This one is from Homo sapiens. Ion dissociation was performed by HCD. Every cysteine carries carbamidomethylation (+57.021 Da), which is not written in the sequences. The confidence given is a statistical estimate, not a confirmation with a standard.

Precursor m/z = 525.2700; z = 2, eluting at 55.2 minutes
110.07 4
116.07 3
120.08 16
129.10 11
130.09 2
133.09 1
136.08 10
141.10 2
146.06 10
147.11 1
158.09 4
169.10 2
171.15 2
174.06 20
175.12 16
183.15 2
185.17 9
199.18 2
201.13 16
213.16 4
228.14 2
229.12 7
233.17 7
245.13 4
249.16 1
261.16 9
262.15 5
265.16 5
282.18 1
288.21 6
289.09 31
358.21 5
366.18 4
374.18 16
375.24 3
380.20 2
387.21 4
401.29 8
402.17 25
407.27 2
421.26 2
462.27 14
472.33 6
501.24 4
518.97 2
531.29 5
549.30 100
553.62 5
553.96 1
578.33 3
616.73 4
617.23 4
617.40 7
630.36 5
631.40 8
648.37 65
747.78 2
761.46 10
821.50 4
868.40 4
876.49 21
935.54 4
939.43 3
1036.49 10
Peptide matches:
1. (ac)-MDLVSSLSR: secure, 99%
Molecular formula: C43H76N12O16S | Monoisotopic mass: 1048.5223 Da | Precursor mass error: +3.0 ppm | Share of listed intensity explained: 70% | Bond coverage: 8 of 8 | Precursor neutral mass: 1048.525 Da | Order taken from the database: none
Labelled peaks: a1 at 146.06, y1-NH3 at 158.09, b1 at 174.06, y1 at 175.12, int. LV-CO at 185.17, int. SL at 201.13, int. LV at 213.16, int. DL at 229.12, y2-NH3 at 245.13, y2 at 262.15, b2 at 289.09, y3-NH3 at 358.21, a3 at 374.18, y3 at 375.24, b3 at 402.17, y4 at 462.27, b4 at 501.24, y5-H2O at 531.29, y5 at 549.30, y6-H2O at 630.36, y6 at 648.37, y7 at 761.46, y8 at 876.49